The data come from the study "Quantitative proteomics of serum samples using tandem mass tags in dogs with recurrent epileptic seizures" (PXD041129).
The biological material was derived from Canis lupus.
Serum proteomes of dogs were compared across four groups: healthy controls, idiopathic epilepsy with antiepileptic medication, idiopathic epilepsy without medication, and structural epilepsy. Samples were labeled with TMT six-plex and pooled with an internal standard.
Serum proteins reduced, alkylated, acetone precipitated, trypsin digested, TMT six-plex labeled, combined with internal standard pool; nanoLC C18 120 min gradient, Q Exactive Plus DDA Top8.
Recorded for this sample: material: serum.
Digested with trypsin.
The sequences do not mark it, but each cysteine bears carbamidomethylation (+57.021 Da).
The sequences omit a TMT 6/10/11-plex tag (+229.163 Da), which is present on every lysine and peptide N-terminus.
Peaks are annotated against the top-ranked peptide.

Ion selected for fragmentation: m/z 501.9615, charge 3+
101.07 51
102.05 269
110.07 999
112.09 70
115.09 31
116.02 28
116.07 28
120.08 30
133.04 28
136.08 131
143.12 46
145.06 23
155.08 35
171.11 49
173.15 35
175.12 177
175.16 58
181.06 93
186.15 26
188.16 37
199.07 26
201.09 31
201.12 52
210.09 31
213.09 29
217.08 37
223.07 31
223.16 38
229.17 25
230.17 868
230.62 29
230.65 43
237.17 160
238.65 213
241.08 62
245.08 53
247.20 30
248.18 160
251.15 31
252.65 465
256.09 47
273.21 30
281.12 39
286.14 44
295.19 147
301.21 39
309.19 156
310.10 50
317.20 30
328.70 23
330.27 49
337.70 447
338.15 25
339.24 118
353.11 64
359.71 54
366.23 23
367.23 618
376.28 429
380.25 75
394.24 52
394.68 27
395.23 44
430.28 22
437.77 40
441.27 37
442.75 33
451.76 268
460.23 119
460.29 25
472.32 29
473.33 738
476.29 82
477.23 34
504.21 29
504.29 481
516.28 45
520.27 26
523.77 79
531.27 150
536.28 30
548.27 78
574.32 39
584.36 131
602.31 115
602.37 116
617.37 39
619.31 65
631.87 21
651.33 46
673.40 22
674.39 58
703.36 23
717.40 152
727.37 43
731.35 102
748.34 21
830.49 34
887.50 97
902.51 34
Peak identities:
- 376.28: y1+
- 473.33: y2+
- 237.17: y2++
- 602.37: y3+
- 717.40: y4+
- 830.49: y5+
- 887.50: y6+
- 367.23: b1+
- 504.29: b2+
- 252.65: b2++
- 617.37: b3+
- 309.19: b3++
- 674.39: b4+
- 337.70: b4++
- 394.24: b5++
- 902.51: b6+
- 451.76: b6++
- 516.28: b7++
- 584.36: y3-H2O+
- 328.70: b4-H2O++
- 442.75: b6-H2O++
- 339.24: a1+
- 476.29: a2+
- 143.12: internal LG-CO
- 171.11: internal LG
- 217.08: internal DE-CO
- 223.16: internal HL-CO
- 245.08: internal DE
- 251.15: internal HL
- 286.14: internal GLD
- 102.05: imm E
- 110.07: imm H
- 230.17: whole tag
Possible identities:
1. HHLGLDEPK (confident)
Molecular formula: C62[13C]8H112N16[15N]2O18; Calculated mass: 1502.8611 Da; Backbone bonds with an ion: 8 of 8; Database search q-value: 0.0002; Order not fixed by the main ion series: none